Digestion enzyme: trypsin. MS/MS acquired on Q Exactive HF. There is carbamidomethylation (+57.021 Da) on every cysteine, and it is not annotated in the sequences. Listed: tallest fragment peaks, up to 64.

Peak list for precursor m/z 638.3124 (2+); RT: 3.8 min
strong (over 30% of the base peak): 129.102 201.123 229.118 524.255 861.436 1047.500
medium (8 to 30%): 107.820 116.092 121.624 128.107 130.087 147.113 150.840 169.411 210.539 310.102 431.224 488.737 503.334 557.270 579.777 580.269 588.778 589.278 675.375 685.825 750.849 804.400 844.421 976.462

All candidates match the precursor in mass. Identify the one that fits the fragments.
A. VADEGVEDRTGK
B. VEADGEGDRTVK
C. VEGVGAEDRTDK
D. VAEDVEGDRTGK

Final answer: B, VEADGEGDRTVK.

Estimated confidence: firm, 99%
Annotation: y1 (147.113) | y4 (503.334) | y6 (675.375) | y8 (861.436) | y8²⁺ (431.224) | y9 (976.462) | y9²⁺ (488.737) | y10 (1047.500) | y10²⁺ (524.255) | y11²⁺ (588.778) | b2 (229.118) | y1-H2O (129.102) | y1-NH3 (130.087) | y8-NH3 (844.421) | y11-H2O²⁺ (579.777) | y11-NH3²⁺ (580.269) | a2 (201.123) | y11²⁺ iso1 (589.278)